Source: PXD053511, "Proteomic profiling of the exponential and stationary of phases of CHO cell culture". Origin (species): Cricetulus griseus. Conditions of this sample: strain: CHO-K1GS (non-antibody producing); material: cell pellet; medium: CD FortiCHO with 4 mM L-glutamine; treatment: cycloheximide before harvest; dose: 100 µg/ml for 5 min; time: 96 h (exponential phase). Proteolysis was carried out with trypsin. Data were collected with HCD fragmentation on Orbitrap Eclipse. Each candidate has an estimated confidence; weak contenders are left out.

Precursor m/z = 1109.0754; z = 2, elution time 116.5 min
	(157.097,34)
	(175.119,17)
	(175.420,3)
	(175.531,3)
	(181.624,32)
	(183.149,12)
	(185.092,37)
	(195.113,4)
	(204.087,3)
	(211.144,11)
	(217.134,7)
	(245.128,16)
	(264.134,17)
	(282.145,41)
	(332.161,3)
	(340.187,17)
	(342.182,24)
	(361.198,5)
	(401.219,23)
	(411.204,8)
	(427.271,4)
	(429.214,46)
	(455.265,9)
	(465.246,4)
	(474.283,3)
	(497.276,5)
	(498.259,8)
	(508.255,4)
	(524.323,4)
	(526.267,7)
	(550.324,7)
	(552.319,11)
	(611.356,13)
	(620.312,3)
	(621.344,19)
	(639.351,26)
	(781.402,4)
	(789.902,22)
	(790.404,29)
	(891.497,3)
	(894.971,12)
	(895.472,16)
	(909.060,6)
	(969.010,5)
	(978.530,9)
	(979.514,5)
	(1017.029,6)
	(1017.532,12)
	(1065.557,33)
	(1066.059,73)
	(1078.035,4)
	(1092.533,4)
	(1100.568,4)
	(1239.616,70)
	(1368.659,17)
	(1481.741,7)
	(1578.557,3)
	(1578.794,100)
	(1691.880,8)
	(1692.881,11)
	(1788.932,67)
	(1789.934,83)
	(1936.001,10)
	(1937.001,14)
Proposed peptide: SPPFPLPLEPYTQEFLWR 99%
Modifications: none
Chemical formula: C109H153N23O27
Error: +2.5 ppm
Intensity explained: 89%
From protein: General transcription factor III C 1 (Gtf3c1, A0A8C2LGB1)
Position in protein: 32-49
Organism: Cricetulus griseus
Precursor neutral mass: 2216.136 Da
Residues the ladder does not order: P10-F15
Fragment annotation: 175.119 y1 | 361.198 y2 | 474.283 y3 | 1239.616 y9 | 620.312 y9++ | 1368.659 y10 | 1481.741 y11 | 1578.794 y12 | 789.902 y12++ | 1691.880 y13 | 1788.932 y14 | 894.971 y14++ | 1936.001 y15 | 1017.029 y16++ | 1065.557 y17++ | 185.092 b2 | 282.145 b3 | 429.214 b4 | 526.267 b5 | 639.351 b6 | 978.530 b9 | 264.134 b3-H2O | 411.204 b4-H2O | 508.255 b5-H2O | 157.097 a2 | 401.219 a4 | 611.356 a6 | 1100.568 parent-NH3++ | 183.149 PL-CO internal | 195.113 PP internal | 211.144 PL internal | 217.134 PF-CO internal | 245.128 PF internal | 340.187 PLE internal | 342.182 PPF internal | 455.265 PFPL internal | 550.324 PLPLE internal | 552.319 PPFPL internal | 790.404 y12++ 13C | 895.472 y14++ 13C | 1017.532 y16++ 13C | 1066.059 y17++ 13C | 1692.881 y13 13C | 1789.934 y14 13C | 1937.001 y15 13C